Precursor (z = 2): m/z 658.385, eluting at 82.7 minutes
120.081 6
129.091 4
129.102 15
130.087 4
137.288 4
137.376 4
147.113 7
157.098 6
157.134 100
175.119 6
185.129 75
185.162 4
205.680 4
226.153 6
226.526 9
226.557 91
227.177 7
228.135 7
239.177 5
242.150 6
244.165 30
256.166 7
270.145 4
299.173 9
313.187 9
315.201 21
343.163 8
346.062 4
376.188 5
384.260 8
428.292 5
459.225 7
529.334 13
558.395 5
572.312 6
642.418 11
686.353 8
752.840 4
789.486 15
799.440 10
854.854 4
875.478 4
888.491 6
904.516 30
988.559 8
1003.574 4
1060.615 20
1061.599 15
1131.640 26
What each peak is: 120.08 = imm(F), 129.10 = y_1-H2O, 130.09 = y_1-NH3, 147.11 = y_1, 157.10 = internal GV, 157.13 = a_2, 185.13 = b_2, 226.15 = y_2-H2O, 228.14 = internal AGV, 242.15 = internal LAG, 244.17 = y_2, 256.17 = b_3, 313.19 = b_4, 315.20 = y_3, 343.16 = internal AGVD, 376.19 = internal DFL, 529.33 = y_5, 642.42 = y_6, 789.49 = y_7, 904.52 = y_8, 1003.57 = y_9, 1131.64 = y_11
Peptide: ALAGVDFLTIAPK
Confidence in the match: confident
Competing matches: nothing close
Formula: C62H102N14O17
Calculated mass: 1314.7547 Da
Intensity explained: 61%
Neutral mass: 1314.755 Da
Order not shown by the fragments: A1-L2, T9-I10

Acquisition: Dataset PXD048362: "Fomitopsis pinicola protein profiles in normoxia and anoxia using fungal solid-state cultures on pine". The sample comes from Fomitopsis pinicola. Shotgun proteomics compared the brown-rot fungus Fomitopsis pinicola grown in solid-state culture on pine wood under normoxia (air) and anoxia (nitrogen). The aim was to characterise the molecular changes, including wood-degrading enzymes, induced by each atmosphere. Proteins were cut into peptides with trypsin. MS instrument: Orbitrap Exploris 480.